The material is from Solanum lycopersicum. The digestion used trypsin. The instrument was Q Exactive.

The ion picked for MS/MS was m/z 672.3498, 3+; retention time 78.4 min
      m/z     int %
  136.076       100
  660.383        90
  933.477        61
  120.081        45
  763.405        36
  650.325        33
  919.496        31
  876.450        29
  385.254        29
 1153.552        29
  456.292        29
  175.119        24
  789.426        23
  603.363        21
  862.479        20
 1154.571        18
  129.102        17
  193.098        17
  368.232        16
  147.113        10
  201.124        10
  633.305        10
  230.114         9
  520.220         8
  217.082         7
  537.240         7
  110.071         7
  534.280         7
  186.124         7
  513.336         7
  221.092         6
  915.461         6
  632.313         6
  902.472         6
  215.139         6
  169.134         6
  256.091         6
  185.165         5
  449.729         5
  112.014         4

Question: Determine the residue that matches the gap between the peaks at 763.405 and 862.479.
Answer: The residue matching the gap of 99.074 is valine (V), residue mass 99.068.

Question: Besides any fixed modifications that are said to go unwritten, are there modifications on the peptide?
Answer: The answer is no.

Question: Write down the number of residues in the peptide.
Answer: 19 residues long.

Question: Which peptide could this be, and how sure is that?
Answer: QDHGVLLVGYGSEGFAPIR (confident)

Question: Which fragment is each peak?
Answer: imm H at 110.071, imm F at 120.081, imm Y at 136.076, y1 at 175.119, GY-CO internal at 193.098, SE internal at 217.082, GY internal at 221.092, y3-NH3 at 368.232, y3 at 385.254, y4 at 456.292, b5-NH3 at 520.220, b5 at 537.240, y5 at 603.363, b6-H2O at 632.313, b6-NH3 at 633.305, b6 at 650.325, y6 at 660.383, b7 at 763.405, y7 at 789.426, b8 at 862.479, y8 at 876.450, b9-NH3 at 902.472, y9-H2O at 915.461, b9 at 919.496, y9 at 933.477, y11 at 1153.552

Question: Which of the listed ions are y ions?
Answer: y1, y3, y4, y5, y6, y7, y8, y9 and y11.